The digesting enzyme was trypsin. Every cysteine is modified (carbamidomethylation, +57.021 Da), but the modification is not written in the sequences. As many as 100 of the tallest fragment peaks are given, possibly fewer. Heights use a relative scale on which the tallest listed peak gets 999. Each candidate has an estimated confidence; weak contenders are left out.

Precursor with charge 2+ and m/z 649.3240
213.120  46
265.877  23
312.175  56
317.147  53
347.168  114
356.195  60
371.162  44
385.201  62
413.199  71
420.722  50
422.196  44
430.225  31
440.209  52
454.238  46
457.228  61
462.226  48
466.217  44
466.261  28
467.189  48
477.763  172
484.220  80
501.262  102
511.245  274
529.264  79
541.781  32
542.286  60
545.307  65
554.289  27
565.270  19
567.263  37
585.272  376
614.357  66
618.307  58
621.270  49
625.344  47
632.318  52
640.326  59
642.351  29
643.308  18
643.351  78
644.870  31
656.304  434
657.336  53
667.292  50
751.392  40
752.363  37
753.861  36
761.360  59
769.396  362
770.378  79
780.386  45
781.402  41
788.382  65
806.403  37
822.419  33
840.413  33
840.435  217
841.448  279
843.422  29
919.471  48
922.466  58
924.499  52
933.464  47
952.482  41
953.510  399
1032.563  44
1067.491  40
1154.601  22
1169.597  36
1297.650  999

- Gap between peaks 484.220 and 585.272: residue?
  The two peaks differ by 101.052; this matches threonine (T), residue mass 101.048.

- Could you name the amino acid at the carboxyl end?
  Residue: arginine (R).

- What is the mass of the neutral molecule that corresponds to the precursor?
  With 1.00728 as the proton mass, (m/z − 1.00728) × 2 = 1296.633 Da.

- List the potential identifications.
  GSAELAIATHN[Deamidated]GR
Confidence: 0.90
Alternative assignments: none close

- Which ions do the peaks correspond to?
  m/z 347.17: y3
m/z 484.22: y4
m/z 585.27: y5
m/z 656.30: y6
m/z 769.40: y7
m/z 385.20: y7++
m/z 840.44: y8
m/z 420.72: y8++
m/z 953.51: y9
m/z 541.78: y10++
m/z 529.26: b6
m/z 642.35: b7
m/z 466.22: y4-H2O
m/z 567.26: y5-H2O
m/z 751.39: y7-H2O
m/z 752.36: y7-NH3
m/z 822.42: y8-H2O
m/z 440.21: b5-H2O
m/z 511.25: b6-H2O
m/z 933.46: b10-H2O
m/z 640.33: precursor-H2O++
m/z 1297.65: precursor

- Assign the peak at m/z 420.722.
  You are looking at y8++ at m/z 420.722, which corresponds to the last 8 residues (AIATHNGR), charge 2+.

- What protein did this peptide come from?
  Oligouridylate-binding protein 1B-like (LOC104249672, A0A1U7Z0K9, Nicotiana sylvestris), residues 99 to 111 (other genes whose proteins hold it: 1).